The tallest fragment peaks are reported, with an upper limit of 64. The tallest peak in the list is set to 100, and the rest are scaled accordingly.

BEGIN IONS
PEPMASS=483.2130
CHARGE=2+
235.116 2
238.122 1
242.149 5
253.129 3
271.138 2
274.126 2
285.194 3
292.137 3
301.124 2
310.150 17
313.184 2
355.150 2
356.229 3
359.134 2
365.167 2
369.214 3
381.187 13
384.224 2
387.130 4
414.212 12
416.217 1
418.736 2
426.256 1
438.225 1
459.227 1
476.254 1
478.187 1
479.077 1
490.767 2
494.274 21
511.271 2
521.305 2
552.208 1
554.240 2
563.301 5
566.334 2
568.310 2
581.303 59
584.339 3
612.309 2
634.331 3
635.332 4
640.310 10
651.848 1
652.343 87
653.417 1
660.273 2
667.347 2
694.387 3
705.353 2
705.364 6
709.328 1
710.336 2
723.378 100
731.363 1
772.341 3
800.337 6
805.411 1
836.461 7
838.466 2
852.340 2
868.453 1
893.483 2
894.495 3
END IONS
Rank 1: LYHPEC[Carbamidomethyl]F
Confidence in the match: medium
Neutral mass: 964.411 Da
Labelled peaks: y4 552.208, y6 +YH 852.340, b3 +LYH 414.212, b4 +P 511.271, b5 +E 640.310, b6 +C[Carbamidomethyl] 800.337, a5 612.309, a6 772.341

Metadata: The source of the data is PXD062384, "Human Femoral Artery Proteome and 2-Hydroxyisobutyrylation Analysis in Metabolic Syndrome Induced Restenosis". This one is from Homo sapiens. Protease used: trypsin. Instrument: timsTOF Pro. The peak lists were processed by MaxQuant, which moves fragments of known charge to their 1+ m/z.